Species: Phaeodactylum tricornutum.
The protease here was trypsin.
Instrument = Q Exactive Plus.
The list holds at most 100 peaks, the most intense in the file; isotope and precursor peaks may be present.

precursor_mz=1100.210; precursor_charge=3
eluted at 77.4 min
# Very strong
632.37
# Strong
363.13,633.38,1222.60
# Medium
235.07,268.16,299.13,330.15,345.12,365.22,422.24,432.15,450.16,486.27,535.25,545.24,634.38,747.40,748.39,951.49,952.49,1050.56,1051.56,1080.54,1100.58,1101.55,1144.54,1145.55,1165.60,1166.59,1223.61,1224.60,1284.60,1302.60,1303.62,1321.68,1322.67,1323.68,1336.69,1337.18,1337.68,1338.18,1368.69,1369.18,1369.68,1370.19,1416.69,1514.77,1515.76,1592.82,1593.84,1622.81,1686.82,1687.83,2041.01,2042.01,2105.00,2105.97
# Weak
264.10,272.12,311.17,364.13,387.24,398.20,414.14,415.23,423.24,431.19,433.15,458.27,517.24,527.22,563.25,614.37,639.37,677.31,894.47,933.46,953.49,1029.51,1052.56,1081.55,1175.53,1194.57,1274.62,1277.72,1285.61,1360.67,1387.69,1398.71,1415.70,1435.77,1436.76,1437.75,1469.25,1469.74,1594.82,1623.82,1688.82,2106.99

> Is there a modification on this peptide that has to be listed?
Yes, the peptide bears oxidation on M1 and oxidation on M8.

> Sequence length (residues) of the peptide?
Residue count: 31.

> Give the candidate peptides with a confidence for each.
#1 M(ox)SQSLPFM(ox)ERPAALDGTLVGDVGFDPLGFAK (99%)

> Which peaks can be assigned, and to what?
[(632.37, "y6"), (633.38, "y6 iso1"), (1222.60, "y12"), (363.13, "b3"), (1223.61, "y12 iso1"), (951.49, "y9"), (1369.68, "y26^2+ iso2"), (1369.18, "y26^2+ iso1"), (235.07, "b2"), (1337.18, "y26-CH4SO^2+ iso1"), (432.15, "b4-H2O"), (422.24, "y4"), (1050.56, "y10"), (450.16, "b4"), (1321.68, "y13"), (1336.69, "y26-CH4SO^2+"), (1337.68, "y26-CH4SO^2+ iso2"), (545.24, "b5-H2O"), (1051.56, "y10 iso1"), (952.49, "y9 iso1"), (1322.67, "y13 iso1"), (747.40, "y7"), (1368.69, "y26^2+"), (1224.60, "y12 iso2"), (535.25, "a5"), (486.27, "int. PLGFA"), (1370.19, "y26^2+ iso3"), (1323.68, "y13 iso2"), (299.13, "b3-CH4SO"), (1338.18, "y26-CH4SO^2+ iso3"), (345.12, "b3-H2O"), (268.16, "y5^2+"), (365.22, "y3"), (634.38, "y6 iso2"), (1592.82, "y16"), (894.47, "y8"), (563.25, "b5"), (1194.57, "b23-NH3^2+"), (272.12, "int. VGD"), (364.13, "b3 iso1"), (953.49, "y9 iso2"), (1052.56, "y10 iso2"), (433.15, "b4-H2O iso1"), (423.24, "y4 iso1"), (415.23, "int. PLGF")]

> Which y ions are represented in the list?
y3, y4, y5, y6, y7, y8, y9, y10, y12, y13, y16 and y26.

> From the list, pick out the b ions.
b2, b3, b4 and b5.